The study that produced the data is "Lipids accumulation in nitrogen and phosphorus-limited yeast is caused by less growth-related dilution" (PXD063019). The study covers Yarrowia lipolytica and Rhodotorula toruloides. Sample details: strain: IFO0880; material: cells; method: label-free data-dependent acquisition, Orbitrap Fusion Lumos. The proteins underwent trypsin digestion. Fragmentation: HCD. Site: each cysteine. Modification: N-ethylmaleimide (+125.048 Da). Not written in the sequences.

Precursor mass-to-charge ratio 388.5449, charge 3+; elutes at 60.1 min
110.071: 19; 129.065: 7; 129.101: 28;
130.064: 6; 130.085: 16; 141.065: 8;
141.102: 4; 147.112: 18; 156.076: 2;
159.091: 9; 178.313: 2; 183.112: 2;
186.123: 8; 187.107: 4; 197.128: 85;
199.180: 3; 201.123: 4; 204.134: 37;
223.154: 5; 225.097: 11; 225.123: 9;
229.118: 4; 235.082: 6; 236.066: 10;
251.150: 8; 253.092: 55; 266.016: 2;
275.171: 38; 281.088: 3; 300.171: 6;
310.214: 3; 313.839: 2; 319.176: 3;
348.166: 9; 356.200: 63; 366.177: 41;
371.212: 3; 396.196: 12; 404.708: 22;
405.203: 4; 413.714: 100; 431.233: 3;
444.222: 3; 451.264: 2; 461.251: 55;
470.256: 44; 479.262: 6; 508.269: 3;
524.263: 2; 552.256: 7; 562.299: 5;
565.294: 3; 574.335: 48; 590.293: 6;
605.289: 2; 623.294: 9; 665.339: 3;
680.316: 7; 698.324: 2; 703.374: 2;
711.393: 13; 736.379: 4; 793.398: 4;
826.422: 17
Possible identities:
1. (-18.01)-ELIDHLWAGK (prob. 75%)
2. something else (prob. 25%)
Labelled peaks: 147.112: y1, 204.134: y2, 275.171: y3, 461.251: y4, 574.335: y5, 711.393: y6, 356.200: y6++, 826.422: y7, 413.714: y7++, 470.256: y8++, 313.839: y8+++, 225.123: b2, 590.293: b5, 703.374: b6, 129.101: y1-H2O, 130.085: y1-NH3, 186.123: y2-H2O, 187.107: y2-NH3, 444.222: y4-NH3, 404.708: y7-H2O++, 405.203: y7-NH3++, 197.128: a2, 310.214: a3, 562.299: a5, 129.065: AG internal, 201.123: ID-CO internal, 223.154: HL-CO internal, 225.097: DH-CO internal, 229.118: ID internal, 251.150: HL internal, 253.092: DH internal, 300.171: LW internal, 366.177: IDH internal, 479.262: LIDH internal, 508.269: HLWA internal, 552.256: DHLW internal, 110.071: imm(H), 159.091: imm(W)